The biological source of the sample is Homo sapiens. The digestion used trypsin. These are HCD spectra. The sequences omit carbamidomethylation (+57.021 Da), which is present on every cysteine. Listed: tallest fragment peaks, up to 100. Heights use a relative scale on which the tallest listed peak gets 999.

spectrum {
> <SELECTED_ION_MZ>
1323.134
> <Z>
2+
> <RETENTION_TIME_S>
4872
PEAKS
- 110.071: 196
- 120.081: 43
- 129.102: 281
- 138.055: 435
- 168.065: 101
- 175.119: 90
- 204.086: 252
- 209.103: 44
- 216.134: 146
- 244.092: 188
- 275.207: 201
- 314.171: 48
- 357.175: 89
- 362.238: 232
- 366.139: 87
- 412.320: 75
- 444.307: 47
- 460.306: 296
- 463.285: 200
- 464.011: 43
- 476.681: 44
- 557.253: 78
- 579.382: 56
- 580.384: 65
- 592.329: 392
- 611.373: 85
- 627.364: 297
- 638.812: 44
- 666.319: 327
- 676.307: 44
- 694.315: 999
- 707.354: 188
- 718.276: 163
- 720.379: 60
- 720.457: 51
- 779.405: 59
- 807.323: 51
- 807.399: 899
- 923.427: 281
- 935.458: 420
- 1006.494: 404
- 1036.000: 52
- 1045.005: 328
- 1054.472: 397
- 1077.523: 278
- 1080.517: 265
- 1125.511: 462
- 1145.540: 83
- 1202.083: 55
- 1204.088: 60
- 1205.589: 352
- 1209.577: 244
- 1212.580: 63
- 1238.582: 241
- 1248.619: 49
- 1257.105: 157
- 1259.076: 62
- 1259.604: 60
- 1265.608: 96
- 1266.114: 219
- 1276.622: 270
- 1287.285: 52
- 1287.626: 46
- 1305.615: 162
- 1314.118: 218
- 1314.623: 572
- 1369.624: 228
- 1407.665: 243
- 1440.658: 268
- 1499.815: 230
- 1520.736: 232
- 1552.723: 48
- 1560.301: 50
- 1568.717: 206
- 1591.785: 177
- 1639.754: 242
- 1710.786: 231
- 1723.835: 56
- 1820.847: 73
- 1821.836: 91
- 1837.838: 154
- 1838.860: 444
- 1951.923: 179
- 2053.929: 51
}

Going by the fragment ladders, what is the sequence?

Precursor m/z = 1323.134, charge = 2+, neutral mass = 2644.253 Da.

Stepping through the y ions from the C-terminus, beginning from water plus a proton (19.018):
y2 275.207: +256.189 = tentatively K + K
y3 362.238: +87.031 = S
y4 463.285: +101.047 = T
y5 592.329: +129.044 = E
y6 707.354: +115.025 = D
y8 923.427: +216.073 = a gap (could be D + T, or E + S, in either order)
y9 1054.472: +131.045 = M
y10 1125.511: +71.039 = A
y11 1238.582: +113.071 = L/I
y12 1369.624: +131.042 = M
y13 1440.658: +71.034 = A
y14 1568.717: +128.059 = Q
y15 1639.754: +71.037 = A
y16 1710.786: +71.032 = A
y17 1838.860: +128.074 = Q
Subtracting the last y ion from MH+: 806.40 = a gap, left open

From a start of one proton (1.007), the b ions read from the N-terminal end:
b2 244.092: +243.085 = a gap (could be D + Q, or E + N, or G + W, in either order)
b3 357.175: +113.083 = L/I
b5 557.253: +200.078 = a gap (could be A + E, in either order)
b6 694.315: +137.062 = H
b7 807.399: +113.084 = L/I
b8 935.458: +128.059 = Q
b9 1006.494: +71.036 = A
b10 1077.523: +71.029 = A
b11 1205.589: +128.066 = Q
b12 1276.622: +71.033 = A
b13 1407.665: +131.043 = M
b14 1520.736: +113.071 = L/I
b15 1591.785: +71.049 = A
b17 1837.838: +246.053 = a gap (could be D + M, in either order)
b19 2053.929: +216.091 = a gap (could be D + T, or E + S, in either order)

Joining the ladders at b 1837.838 and y 923.427: 115.00 = D
Joining the ladders at b 1837.838 and y 707.354: 101.08 = T

Partial sequence: <243.085>L<200.078>HLQAAQAMLAMDTDETS<256.189>. Any L could be I.

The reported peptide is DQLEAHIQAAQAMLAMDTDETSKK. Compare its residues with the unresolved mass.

243.085 Da is DQ, whose residues add up to 243.086.
200.078 Da is EA, whose residues add up to 200.080.
256.189 Da is KK, whose residues add up to 256.190.
Peptide mass: 2644.247 Da (calculated).

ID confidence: 99%
Marked peaks: 694.315 (b6), 807.399 (b7), 1314.623 (parent-NH3 2+), 1125.511 (y10), 1838.860 (y17), 935.458 (b8), 1006.494 (b9), 1054.472 (y9), 592.329 (y5), 1205.589 (b11), 1045.005 (y19 2+), 666.319 (a6), 129.102 (y1-H2O), 923.427 (y8), 1077.523 (b10), 1276.622 (b12), 1440.658 (y13), 1080.517 (y20 2+), 1407.665 (b13), 1639.754 (y15), 1238.582 (y11), 362.238 (y3), 1520.736 (b14), 1710.786 (y16), 1369.624 (y12), 1266.114 (y23 2+ M+1), 1314.118 (parent-H2O 2+), 1568.717 (y14), 275.207 (y2), 463.285 (y4), 110.071 (immonium H), 707.354 (y6), 244.092 (b2), 1951.923 (y18), 1591.785 (b15), 1257.105 (y23-NH3 2+), 1837.838 (b17), 216.134 (int. SK), 1265.608 (y23 2+), 1821.836 (y17-NH3), 357.175 (b3), 557.253 (b5), 1820.847 (b17-NH3), 1259.604 (b12-NH3), 779.405 (a7), 1036.000 (y19-H2O 2+), 2053.929 (b19), 1248.619 (a12), 314.171 (int. LEA), 638.812 (b12 2+), 676.307 (b6-H2O), 209.103 (int. AH)